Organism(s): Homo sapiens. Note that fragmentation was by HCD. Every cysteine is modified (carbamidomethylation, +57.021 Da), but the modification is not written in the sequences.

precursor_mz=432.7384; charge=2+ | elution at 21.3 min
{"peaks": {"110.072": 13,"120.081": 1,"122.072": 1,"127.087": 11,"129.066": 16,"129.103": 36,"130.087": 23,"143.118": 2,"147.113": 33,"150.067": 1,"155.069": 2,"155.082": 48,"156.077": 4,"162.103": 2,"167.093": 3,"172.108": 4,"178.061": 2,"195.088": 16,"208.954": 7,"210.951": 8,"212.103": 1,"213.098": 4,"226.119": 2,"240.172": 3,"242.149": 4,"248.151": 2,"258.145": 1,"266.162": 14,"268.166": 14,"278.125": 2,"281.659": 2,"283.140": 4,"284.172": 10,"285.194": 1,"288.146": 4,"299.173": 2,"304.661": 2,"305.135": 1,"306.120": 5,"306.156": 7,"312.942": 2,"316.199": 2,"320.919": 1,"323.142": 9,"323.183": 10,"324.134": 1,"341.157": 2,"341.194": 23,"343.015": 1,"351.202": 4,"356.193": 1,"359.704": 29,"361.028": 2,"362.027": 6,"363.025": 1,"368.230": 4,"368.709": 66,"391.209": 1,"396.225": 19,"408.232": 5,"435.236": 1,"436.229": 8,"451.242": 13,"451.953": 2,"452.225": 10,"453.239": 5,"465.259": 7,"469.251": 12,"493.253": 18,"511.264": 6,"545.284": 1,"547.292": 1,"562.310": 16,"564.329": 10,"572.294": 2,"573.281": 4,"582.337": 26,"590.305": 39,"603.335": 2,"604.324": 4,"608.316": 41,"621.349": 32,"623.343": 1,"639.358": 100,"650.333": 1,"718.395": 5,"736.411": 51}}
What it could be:
1. GAPGLQGHK, confident
Mods: none
Elemental formula: C37H61N13O11
Calculated mass: 863.4613 Da
Precursor mass error: +1.0 ppm
Intensity explained: 68%
Bonds covered: 7 of 8
Marked peaks: 110.072 [Imm-H] | 127.087 [int(PG-CO)] | 129.066 [b(2)] | 129.103 [y(1)-H2O] | 130.087 [y(1)-NH3] | 147.113 [y(1)] | 155.082 [int(PG)] | 167.093 [int(GH-CO)] | 195.088 [int(GH)] | 226.119 [b(3)] | 242.149 [int(LQ)] | 266.162 [y(2)-H2O] | 268.166 [int(PGL)] | 283.140 [b(4)] | 284.172 [y(2)] | 299.173 [int(GLQ)] | 323.183 [y(3)-H2O] | 341.194 [y(3)] | 356.193 [int(GLQG)] | 368.230 [a(5)] | 368.709 [y(7)++] | 396.225 [b(5)] | 436.229 [int(LQGH)] | 451.242 [y(4)-H2O] | 452.225 [y(4)-NH3] | 469.251 [y(4)] | 582.337 [y(5)] | 590.305 [int(PGLQGH)] | 639.358 [y(6)] | 736.411 [y(7)]